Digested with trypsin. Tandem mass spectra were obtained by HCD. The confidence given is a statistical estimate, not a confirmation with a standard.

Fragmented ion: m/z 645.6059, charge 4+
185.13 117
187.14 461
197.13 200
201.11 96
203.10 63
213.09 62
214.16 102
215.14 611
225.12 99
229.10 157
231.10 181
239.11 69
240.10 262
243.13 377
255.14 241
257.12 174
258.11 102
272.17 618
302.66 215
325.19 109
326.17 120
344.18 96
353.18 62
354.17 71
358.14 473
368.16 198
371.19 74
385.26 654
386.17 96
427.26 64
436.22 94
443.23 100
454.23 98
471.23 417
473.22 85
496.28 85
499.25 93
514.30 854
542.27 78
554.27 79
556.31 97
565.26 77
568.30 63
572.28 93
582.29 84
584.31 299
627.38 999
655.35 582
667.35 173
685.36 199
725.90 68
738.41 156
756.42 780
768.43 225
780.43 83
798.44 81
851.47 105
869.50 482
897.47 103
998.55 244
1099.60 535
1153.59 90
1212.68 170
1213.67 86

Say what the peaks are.
y5 (627.38) | y4 (514.30) | y6 (756.42) | y3 (385.26) | y2 (272.17) | b2 (215.14) | int(PMELLA) (655.35) | y9 (1099.60) | y7 (869.50) | int(PME) (358.14) | a2 (187.14) | int(PMEL) (471.23) | int(EL) (243.13) | int(PMELL) (584.31) | int(EQ-H2O) (240.10) | y8 (998.55) | y2-NH3 (255.14) | b2-H2O (197.13) | b6 (685.36) | int(EQQ-H2O) (368.16) | int(TE) (231.10) | int(QQ) (257.12) | b6-H2O (667.35) | y10 (1212.68) | int(PM) (229.10) | y6-H2O (738.41) | int(ITE-H2O) (326.17) | int(LA) (185.13) | b8-H2O (851.47) | int(EQ) (258.11) | b4 (443.23) | int(EL-H2O) (225.12) | int(PM-CO) (201.11) | int(EQQ) (386.17) | int(ITE) (344.18) | b5 (572.28) | int(LEQQ) (499.25) | y4-H2O (496.28) | int(TELE) (473.22) | b7-H2O (780.43) | b7 (798.44) | b5-H2O (554.27) | int(LEQ) (371.19) | y12-H2O^2 (725.90) | int(ELLA) (427.26) | int(TE-CO) (203.10) | int(LEQ-H2O) (353.18) | int(TE-H2O) (213.09)

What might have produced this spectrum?
LTPMELLALEQQITELELELPR, very high

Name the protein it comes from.
Ezrin (EmuJ_000517000, A0A068Y6H9), residues 246 to 267.

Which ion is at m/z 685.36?
Peak m/z 685.36 -> b6: the first 6 residues (LTPMEL), charge 1+.

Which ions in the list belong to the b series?
b2, b4, b5, b6 and b7.

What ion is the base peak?
That's y5 at m/z 627.38, in other words the last 5 residues (LELPR), charge 1+.